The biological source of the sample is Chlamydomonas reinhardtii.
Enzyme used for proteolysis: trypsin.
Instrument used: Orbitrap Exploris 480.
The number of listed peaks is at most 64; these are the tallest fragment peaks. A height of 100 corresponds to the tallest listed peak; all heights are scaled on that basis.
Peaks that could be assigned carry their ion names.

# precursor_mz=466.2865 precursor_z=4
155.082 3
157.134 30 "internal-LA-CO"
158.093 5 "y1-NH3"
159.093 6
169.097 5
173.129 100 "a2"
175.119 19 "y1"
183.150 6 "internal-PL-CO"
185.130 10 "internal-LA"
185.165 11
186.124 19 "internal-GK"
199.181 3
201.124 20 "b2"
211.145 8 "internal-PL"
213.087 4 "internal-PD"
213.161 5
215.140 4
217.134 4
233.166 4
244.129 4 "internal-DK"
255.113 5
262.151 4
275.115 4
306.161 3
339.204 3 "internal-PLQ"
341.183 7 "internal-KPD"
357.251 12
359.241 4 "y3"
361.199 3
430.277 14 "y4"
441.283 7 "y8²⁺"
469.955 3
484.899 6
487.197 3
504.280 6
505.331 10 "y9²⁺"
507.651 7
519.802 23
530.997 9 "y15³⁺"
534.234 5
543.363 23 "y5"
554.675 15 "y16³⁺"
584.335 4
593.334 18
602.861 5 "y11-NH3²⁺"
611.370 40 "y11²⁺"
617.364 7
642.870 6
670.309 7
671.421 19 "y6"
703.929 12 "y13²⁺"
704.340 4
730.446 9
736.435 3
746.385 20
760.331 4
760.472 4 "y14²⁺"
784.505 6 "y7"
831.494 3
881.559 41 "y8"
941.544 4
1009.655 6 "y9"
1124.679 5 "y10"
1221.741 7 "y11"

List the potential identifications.
SLAALGKPDKPLQLAALR
Est. probability: 99%

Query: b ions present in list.
b2.

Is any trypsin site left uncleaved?
None were missed.

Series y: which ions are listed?
y1, y3, y4, y5, y6, y7, y8, y9, y10, y11, y13, y14, y15 and y16.

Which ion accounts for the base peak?
m/z 173.129 is identified as a2, representing the first 2 residues (SL), charge 1+, minus CO.